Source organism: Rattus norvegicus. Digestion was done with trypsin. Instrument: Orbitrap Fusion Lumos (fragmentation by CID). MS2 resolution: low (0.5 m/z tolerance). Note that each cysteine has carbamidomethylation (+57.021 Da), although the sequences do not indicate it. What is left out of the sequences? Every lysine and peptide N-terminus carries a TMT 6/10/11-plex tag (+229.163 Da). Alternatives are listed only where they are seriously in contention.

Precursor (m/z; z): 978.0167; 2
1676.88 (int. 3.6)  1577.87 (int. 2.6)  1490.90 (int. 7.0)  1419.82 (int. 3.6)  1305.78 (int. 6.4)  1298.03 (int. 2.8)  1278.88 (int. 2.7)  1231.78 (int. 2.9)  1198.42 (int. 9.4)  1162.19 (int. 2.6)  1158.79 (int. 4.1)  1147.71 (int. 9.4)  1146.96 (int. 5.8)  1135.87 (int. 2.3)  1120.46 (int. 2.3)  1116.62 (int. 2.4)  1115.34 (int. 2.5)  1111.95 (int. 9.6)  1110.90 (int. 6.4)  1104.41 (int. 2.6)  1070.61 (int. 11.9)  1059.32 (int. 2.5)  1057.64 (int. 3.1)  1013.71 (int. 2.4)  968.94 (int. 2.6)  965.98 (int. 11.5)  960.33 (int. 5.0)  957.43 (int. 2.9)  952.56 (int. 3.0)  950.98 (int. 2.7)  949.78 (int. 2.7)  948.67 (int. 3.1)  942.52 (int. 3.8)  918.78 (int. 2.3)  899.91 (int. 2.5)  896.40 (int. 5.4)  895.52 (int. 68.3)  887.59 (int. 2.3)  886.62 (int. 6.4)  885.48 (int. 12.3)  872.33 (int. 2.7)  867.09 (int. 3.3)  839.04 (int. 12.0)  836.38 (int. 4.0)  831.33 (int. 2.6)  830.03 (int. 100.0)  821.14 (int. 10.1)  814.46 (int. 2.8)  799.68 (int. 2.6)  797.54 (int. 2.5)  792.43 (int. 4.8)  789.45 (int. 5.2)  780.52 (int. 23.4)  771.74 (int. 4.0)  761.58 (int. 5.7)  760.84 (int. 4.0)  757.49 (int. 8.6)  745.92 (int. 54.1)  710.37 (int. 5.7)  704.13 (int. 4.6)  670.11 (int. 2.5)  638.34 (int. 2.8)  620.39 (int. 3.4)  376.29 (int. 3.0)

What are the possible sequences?
1. VVDTLGAGDTFNASVIF (confidence 99%)

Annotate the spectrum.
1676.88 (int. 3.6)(b15)  1577.87 (int. 2.6)(b14)  1490.90 (int. 7.0)(b13)  1419.82 (int. 3.6)(b12)  1305.78 (int. 6.4)(b11)  1298.03 (int. 2.8)(?)  1278.88 (int. 2.7)(?)  1231.78 (int. 2.9)(?)  1198.42 (int. 9.4)(y12)  1162.19 (int. 2.6)(?)  1158.79 (int. 4.1)(b10)  1147.71 (int. 9.4)(?)  1146.96 (int. 5.8)(?)  1135.87 (int. 2.3)(?)  1120.46 (int. 2.3)(?)  1116.62 (int. 2.4)(?)  1115.34 (int. 2.5)(?)  1111.95 (int. 9.6)(?)  1110.90 (int. 6.4)(?)  1104.41 (int. 2.6)(?)  1070.61 (int. 11.9)(y10)  1059.32 (int. 2.5)(?)  1057.64 (int. 3.1)(b9)  1013.71 (int. 2.4)(y9)  968.94 (int. 2.6)(?)  965.98 (int. 11.5)(?)  960.33 (int. 5.0)(?)  957.43 (int. 2.9)(?)  952.56 (int. 3.0)(?)  950.98 (int. 2.7)(?)  949.78 (int. 2.7)(?)  948.67 (int. 3.1)(?)  942.52 (int. 3.8)(b8)  918.78 (int. 2.3)(?)  899.91 (int. 2.5)(?)  896.40 (int. 5.4)(?)  895.52 (int. 68.3)(?)  887.59 (int. 2.3)(?)  886.62 (int. 6.4)(b7 isotope)  885.48 (int. 12.3)(b7)  872.33 (int. 2.7)(?)  867.09 (int. 3.3)(?)  839.04 (int. 12.0)(?)  836.38 (int. 4.0)(?)  831.33 (int. 2.6)(?)  830.03 (int. 100.0)(?)  821.14 (int. 10.1)(?)  814.46 (int. 2.8)(b6)  799.68 (int. 2.6)(?)  797.54 (int. 2.5)(y7)  792.43 (int. 4.8)(?)  789.45 (int. 5.2)(?)  780.52 (int. 23.4)(y7-NH3)  771.74 (int. 4.0)(?)  761.58 (int. 5.7)(?)  760.84 (int. 4.0)(?)  757.49 (int. 8.6)(b5)  745.92 (int. 54.1)(?)  710.37 (int. 5.7)(?)  704.13 (int. 4.6)(?)  670.11 (int. 2.5)(?)  638.34 (int. 2.8)(?)  620.39 (int. 3.4)(?)  376.29 (int. 3.0)(?)

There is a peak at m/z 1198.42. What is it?
m/z 1198.42 is identified as y12, representing the last 12 residues (GAGDTFNASVIF), charge 1+.